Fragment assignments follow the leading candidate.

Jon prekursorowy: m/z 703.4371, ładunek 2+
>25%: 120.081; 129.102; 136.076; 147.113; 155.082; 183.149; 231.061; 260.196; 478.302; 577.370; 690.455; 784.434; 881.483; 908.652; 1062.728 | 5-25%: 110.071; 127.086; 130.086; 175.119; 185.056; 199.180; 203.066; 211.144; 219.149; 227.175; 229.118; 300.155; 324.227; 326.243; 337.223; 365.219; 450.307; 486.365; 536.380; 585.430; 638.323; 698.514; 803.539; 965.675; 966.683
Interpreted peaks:
- 147.113: y1
- 260.196: y2
- 486.365: y4
- 585.430: y5
- 698.514: y6
- 908.652: y8
- 965.675: y9
- 1062.728: y10
- 231.061: b2
- 129.102: y1-H2O
- 130.086: y1-NH3
- 203.066: a2
- 324.227: internal PLL
- 326.243: internal LLV
- 365.219: internal IPGP
- 478.302: internal PGPLL
- 536.380: internal PLLVL
- 577.370: internal PGPLLV
- 966.683: y9 isotope
Shortlist:
1. DDIPGPLLVLILK [0.99]
Mods: none
Elemental formula: C67H116N14O18
Precursor error: +0.3 ppm
Bonds covered: 9 of 12
Stretches of unproven order: P6-L7

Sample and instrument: Species in the dataset: Spodoptera frugiperda and Trichoplusia ni. Sample conditions: strain: Sf21; material: cells; extract: tryptic peptides, high pH reversed-phase prefractionated; method: MaxQuant Andromeda peak list, HCD FTMS. Digestion protease: trypsin. The peak lists were processed by MaxQuant, which moves fragments of known charge to their 1+ m/z.